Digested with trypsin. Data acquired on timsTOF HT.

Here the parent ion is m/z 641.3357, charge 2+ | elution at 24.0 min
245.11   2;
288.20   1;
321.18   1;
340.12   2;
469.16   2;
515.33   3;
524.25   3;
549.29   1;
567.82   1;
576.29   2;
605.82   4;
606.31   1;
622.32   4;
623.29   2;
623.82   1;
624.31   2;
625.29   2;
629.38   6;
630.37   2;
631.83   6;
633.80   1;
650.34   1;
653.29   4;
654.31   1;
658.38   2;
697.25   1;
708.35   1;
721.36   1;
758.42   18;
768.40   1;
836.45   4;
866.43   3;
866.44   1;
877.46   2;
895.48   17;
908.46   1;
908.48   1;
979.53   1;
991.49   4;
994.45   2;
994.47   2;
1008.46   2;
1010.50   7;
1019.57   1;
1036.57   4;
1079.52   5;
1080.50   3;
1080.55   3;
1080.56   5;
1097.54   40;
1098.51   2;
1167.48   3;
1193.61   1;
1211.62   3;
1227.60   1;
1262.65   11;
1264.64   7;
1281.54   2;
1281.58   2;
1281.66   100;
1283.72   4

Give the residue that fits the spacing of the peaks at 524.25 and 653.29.
The residue mass of glutamate (E) is 129.04, which matches the gap of 129.04.

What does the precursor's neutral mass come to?
Neutral mass = 2 × (m/z − 1.00728) = 1280.657 Da.

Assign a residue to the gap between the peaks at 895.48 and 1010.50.
Taking the difference yields 115.02, in agreement with aspartate (D), residue mass 115.03.

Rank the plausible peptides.
AISDHENNLIR (very high, 99%)

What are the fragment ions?
y2 = 288.20; y4 = 515.33; b5 = 524.25; y10(2+) = 605.82; a6 = 625.29; y5 = 629.38; b6 = 653.29; y6 = 758.42; y7-18 = 877.46; y7 = 895.48; b9 = 994.45; y8 = 1010.50; y9-18 = 1079.52; y9-17 = 1080.50; y9 = 1097.54; y10-17 = 1193.61; precursor = 1281.66